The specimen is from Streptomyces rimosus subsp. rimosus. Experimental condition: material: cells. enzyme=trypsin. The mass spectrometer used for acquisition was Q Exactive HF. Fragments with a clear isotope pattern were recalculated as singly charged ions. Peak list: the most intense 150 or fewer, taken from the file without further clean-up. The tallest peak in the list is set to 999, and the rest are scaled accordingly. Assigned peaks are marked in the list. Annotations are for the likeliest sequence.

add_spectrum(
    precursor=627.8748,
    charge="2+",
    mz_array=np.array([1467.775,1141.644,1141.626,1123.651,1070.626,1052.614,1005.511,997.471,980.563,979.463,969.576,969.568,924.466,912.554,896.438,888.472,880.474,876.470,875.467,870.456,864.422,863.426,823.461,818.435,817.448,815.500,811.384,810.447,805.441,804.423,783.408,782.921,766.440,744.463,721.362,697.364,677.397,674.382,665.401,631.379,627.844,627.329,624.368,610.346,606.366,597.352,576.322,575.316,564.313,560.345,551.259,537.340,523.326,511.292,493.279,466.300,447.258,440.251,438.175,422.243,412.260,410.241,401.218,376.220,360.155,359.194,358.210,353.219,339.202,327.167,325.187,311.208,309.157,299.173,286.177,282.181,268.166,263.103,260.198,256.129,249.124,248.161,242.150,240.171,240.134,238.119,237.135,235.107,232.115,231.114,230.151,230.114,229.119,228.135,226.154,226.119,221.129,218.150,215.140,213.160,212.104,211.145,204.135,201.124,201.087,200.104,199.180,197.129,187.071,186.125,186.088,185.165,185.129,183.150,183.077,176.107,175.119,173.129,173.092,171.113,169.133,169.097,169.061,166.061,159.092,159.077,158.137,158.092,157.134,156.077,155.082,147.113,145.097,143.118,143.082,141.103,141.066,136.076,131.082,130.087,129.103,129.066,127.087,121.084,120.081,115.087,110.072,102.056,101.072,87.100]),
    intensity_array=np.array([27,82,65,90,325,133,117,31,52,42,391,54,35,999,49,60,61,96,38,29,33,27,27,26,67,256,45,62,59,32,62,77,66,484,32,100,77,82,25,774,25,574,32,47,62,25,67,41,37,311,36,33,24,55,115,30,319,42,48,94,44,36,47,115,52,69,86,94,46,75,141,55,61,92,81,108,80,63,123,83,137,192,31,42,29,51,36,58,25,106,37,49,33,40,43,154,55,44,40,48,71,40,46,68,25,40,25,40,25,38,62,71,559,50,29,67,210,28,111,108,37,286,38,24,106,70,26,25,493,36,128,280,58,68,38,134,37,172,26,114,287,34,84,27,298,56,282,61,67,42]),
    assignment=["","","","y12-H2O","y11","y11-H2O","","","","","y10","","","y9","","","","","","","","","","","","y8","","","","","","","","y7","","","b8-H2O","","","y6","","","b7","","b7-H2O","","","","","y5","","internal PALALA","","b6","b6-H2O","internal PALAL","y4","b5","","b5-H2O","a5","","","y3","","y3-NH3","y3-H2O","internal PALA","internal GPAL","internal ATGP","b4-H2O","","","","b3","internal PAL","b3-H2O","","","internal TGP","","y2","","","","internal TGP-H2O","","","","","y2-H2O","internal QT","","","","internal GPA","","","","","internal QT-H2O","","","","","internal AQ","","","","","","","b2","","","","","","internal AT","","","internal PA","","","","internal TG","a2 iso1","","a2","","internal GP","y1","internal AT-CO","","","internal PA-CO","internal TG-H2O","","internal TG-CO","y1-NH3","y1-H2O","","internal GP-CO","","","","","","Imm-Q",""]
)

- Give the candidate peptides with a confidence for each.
  LATGPALALAQTK (prob. 99%)

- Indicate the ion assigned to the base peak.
  The signal at m/z 912.554 is annotated y9: the last 9 residues (PALALAQTK), charge 1+.

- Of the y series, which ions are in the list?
  y1, y2, y3, y4, y5, y6, y7, y8, y9, y10 and y11.

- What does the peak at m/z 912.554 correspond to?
  The peak at m/z 912.554 is y9: the last 9 residues (PALALAQTK), charge 1+.

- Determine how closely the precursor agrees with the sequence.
  The expected m/z is 627.8744, making the error +0.6 ppm.